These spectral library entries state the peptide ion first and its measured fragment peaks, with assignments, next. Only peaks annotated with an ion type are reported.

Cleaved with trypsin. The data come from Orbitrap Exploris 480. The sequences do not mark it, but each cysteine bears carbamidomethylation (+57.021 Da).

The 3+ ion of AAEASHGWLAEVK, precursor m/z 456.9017
110.070 32 imm H
115.086 100 a2
129.102 43 y1-H2O
130.086 26 y1-NH3
143.081 47 b2
147.113 54 y1
173.092 18 internal AE-CO
197.103 5 internal SH-CO
201.087 22 internal AE
225.099 11 internal SH
228.171 5 y2-H2O
246.182 54 y2
272.124 4 b3
357.216 8 y3-H2O
375.223 7 y3
425.176 5 internal EASH
446.261 23 y4
494.252 4 internal HGWL
559.345 16 y5
745.423 14 y6
802.444 85 y7
923.434 13 b9
939.503 90 y8
1026.532 35 y9
1208.602 41 y11-H2O
1226.612 34 y11
1297.653 34 y12
Estimated confidence: 99%

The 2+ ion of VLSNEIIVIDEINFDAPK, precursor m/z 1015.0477
120.081 32 imm F
129.102 14 y1-H2O
147.113 12 y1
185.165 16 a2
201.123 9 internal LS
202.083 13 internal SN
213.160 14 b2
244.094 13 internal NE
244.166 16 y2
315.202 11 y3
331.125 26 internal SNE
357.178 12 internal NEI
430.229 13 y4
444.209 33 internal LSNE
457.228 14 internal VIDE
526.251 15 b5-NH3
543.277 44 b5
577.298 11 y5
639.332 14 b6-NH3
656.361 25 b6
691.340 22 y6
769.442 10 b7
804.420 10 y7
933.468 18 y8
1048.492 55 y9
1161.580 74 y10
1260.650 100 y11
1373.732 91 y12
1486.815 13 y13
Estimated confidence: 99%